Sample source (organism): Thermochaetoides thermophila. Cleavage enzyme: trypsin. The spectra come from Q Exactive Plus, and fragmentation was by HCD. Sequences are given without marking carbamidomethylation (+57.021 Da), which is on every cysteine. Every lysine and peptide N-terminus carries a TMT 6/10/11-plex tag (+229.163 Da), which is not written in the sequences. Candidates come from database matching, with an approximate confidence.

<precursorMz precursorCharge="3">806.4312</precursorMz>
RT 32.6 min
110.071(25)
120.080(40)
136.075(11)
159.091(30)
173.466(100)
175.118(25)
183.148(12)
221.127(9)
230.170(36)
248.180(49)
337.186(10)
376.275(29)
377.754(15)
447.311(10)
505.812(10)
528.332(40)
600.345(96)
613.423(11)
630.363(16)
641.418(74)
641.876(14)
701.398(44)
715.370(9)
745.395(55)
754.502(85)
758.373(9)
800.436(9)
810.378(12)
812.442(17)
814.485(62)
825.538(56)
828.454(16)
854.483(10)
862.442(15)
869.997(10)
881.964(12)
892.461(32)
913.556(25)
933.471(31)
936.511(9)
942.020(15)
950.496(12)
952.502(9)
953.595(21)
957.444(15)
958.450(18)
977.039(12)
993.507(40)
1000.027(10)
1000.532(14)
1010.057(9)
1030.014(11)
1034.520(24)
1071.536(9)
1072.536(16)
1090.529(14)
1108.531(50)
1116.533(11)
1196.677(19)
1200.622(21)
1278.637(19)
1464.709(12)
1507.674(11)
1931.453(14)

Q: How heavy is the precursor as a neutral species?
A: Neutral mass = 3 × (m/z − 1.00728) = 2416.272 Da.

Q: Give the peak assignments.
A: y1 at 175.118; y7 at 745.395; y8 at 892.461; y9 at 993.507; y10 at 1108.531; y12 at 1278.637; y14 at 1464.709; b3 at 528.332; b4 at 641.418; b5 at 754.502; b6 at 825.538; b7 at 953.595; b10 at 1196.677; y10-H2O at 1090.529; a4 at 613.423; precursor-H2O+++ at 800.436; immonium F at 120.080; cleaved tag at 230.170

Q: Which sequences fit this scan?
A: LNALLAQGEGLDTFGNTGQLR, probable, 90%